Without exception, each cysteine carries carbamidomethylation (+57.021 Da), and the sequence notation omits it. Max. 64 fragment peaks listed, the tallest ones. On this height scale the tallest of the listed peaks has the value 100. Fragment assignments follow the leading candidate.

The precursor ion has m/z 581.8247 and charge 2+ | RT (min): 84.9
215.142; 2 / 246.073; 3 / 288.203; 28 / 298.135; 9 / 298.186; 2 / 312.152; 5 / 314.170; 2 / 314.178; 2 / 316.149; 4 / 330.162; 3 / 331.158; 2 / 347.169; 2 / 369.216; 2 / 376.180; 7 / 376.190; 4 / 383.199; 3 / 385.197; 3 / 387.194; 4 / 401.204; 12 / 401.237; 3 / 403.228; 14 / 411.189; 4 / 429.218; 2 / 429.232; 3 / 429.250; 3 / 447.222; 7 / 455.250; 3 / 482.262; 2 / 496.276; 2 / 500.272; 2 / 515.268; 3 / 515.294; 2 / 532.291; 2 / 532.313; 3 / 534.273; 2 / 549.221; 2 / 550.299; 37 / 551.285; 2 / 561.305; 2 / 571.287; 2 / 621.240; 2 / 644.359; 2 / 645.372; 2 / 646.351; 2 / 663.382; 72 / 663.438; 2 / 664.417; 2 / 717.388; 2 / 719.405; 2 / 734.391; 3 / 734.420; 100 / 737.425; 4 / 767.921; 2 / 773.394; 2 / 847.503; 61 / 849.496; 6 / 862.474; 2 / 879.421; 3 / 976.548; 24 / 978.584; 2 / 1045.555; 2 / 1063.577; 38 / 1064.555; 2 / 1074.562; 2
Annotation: y2 at 288.203 | b3-H2O at 298.135 | internal ELA at 314.170 | b3 at 316.149 | internal SELA at 401.204 | a4 at 401.237 | y3 at 403.228 | b4 at 429.232 | internal ALFD at 447.222 | b5-H2O at 482.262 | b5 at 500.272 | y9²⁺ at 532.291 | y4 at 550.299 | y5-H2O at 645.372 | y5-NH3 at 646.351 | y5 at 663.382 | y6-NH3 at 717.388 | y6 at 734.420 | y7 at 847.503 | y8 at 976.548 | y9-H2O at 1045.555 | y9 at 1063.577
Possible peptides:
1. VSELALFDIR	99%
PTMs: none
Molecular formula: C53H87N13O16
Theoretical neutral mass: 1161.6394 Da
Share of listed intensity explained: 79%
Cleavages seen: 8 of 9
Organism: Schizosaccharomyces pombe
Observed mass: 1161.635 Da

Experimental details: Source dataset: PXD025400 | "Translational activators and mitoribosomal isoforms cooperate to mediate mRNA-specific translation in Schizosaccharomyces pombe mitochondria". Sample species: Schizosaccharomyces pombe 927. Sample details: material: mitochondria; extract: anti-cMyc immunoprecipitate. enzyme=trypsin. Instrument | timsTOF Pro.